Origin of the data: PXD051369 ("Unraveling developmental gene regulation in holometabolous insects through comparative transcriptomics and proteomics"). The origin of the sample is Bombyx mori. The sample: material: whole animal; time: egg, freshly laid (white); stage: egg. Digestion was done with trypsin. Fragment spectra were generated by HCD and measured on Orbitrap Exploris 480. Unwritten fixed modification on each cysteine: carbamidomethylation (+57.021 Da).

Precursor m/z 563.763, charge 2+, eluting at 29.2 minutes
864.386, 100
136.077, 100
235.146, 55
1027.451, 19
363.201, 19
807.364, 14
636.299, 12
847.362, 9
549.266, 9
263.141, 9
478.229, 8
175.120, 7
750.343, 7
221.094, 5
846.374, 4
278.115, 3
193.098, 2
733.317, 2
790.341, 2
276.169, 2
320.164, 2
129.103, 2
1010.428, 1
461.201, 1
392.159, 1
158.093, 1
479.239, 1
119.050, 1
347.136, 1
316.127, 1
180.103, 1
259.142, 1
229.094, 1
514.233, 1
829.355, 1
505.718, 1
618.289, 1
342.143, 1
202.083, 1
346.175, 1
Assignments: y1 175.120, y2 276.169, y3 363.201, y4 478.229, y5 549.266, y6 636.299, y7 750.343, y8 807.364, y9 864.386, y10 1027.451, y10 2+ 514.233, b2 263.141, b3 320.164, y1-NH3 158.093, y2-NH3 259.142, y3-NH3 346.175, y4-NH3 461.201, y6-H2O 618.289, y7-NH3 733.317, y8-NH3 790.341, y9-H2O 846.374, y9-NH3 847.362, y10-NH3 1010.428, y10-NH3 2+ 505.718, a2 235.146, internal-YG-CO 193.098, internal-NS 202.083, internal-YG 221.094, internal-GGN 229.094, internal-YGG 278.115, internal-GGNS 316.127, internal-YGGN 392.159, Y immonium 136.077
Putative peptide: VYGGNSADSTR
Confidence: confident
Also possible: none
Formula: C45H71N15O19 | Calculated monoisotopic mass: 1125.5051 Da | Backbone bonds with an ion: 10 of 10 | Measured neutral mass: 1125.511 Da | Specificity: one end was not made by the enzyme | Order taken from the database: none